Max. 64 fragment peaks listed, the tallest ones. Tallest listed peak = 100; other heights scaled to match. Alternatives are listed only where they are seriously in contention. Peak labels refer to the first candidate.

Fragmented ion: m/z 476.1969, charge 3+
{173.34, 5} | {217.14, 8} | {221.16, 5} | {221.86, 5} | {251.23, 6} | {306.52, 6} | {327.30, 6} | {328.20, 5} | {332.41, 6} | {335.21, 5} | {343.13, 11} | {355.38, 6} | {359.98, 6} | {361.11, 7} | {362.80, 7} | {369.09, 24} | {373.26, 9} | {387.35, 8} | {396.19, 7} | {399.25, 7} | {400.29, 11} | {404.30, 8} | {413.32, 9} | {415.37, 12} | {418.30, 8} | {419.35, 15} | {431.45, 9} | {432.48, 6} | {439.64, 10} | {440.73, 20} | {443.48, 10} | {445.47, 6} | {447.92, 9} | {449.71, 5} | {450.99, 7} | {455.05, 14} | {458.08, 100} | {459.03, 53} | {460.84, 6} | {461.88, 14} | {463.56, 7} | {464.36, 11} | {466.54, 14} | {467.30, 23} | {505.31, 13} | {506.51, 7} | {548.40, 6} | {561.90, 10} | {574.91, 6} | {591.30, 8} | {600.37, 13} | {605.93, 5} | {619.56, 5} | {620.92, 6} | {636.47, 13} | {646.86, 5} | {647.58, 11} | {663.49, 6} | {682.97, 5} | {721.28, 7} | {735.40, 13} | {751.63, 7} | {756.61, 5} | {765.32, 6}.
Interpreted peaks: 591.30 is y5, 461.88 is y8²⁺ +SDE, 418.30 is y7²⁺ or b4, 505.31 is y9²⁺ or b5
Leading candidate: SSENSSDEEVSEK
Assignment confidence: more likely than not, 70%
Lower-ranked matches: another sequence or form (less likely, 30%)
Measured neutral mass: 1425.569 Da

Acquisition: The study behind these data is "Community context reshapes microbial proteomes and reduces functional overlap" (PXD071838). Pellets sonicated, supernatant proteins enriched with StrataClean beads; SDS-PAGE lanes cut and in-gel digested (pairwise pellets: S-Trap plus basic pH RP fractionation). C18 nanoLC 100 min gradient, CID on LTQ Orbitrap, Orbitrap Velos Pro or Orbitrap Elite. Proteins were digested with trypsin. Peptide fragmentation: CID. Expect fragment mass errors of up to 0.5 m/z.